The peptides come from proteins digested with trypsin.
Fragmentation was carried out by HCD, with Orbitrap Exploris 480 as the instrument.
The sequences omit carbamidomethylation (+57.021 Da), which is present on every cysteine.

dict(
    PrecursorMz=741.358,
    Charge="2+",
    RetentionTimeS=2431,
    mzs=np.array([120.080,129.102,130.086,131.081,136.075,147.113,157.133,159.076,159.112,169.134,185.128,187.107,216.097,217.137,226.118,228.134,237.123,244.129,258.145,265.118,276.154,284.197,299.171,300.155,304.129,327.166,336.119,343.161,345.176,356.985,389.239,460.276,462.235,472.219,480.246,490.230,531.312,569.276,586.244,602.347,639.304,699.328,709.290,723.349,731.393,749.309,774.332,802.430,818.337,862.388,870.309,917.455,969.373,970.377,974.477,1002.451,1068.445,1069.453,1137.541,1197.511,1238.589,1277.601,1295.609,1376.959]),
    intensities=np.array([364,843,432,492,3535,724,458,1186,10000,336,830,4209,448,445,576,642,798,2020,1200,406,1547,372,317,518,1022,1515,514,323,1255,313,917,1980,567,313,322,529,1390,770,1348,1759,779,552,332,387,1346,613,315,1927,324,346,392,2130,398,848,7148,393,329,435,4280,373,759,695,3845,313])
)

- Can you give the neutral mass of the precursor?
  1480.701 Da, calculated as (m/z − 1.00728) × 2.

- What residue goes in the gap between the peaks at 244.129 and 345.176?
  The distance between the peaks is 101.047, which fits the residue mass of threonine (T), 101.048.

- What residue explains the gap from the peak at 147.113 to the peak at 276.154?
  Observed 129.041, residue mass 129.043, matched to glutamate (E).

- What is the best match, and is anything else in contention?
  1. SVGTYGDAEAAAIEK (confidence 0.99)

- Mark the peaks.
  {"y1-H2O": 129.102, "y1-NH3": 130.086, "int. GT-CO": 131.081, "imm(Y)": 136.075, "y1": 147.113, "int. AI-CO": 157.133, "int. GT": 159.076, "a2": 159.112, "int. AI": 185.128, "b2": 187.107, "b3-H2O": 226.118, "int. TY-CO": 237.123, "b3": 244.129, "y2-H2O": 258.145, "int. TY": 265.118, "y2": 276.154, "b4-H2O": 327.166, "int. YGD": 336.119, "int. AEAA": 343.161, "b4": 345.176, "y3": 389.239, "y4": 460.276, "b5-H2O": 490.230, "y5": 531.312, "y11(2+)": 569.276, "y6": 602.347, "y13-H2O(2+)": 639.304, "y7": 731.393, "y8": 802.430, "y9": 917.455, "y10": 974.477, "y11": 1137.541, "y12": 1238.589, "y13-H2O": 1277.601, "y13": 1295.609}

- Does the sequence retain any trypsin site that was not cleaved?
  Missed cleavages: none.

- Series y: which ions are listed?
  y1, y2, y3, y4, y5, y6, y7, y8, y9, y10, y11, y12 and y13.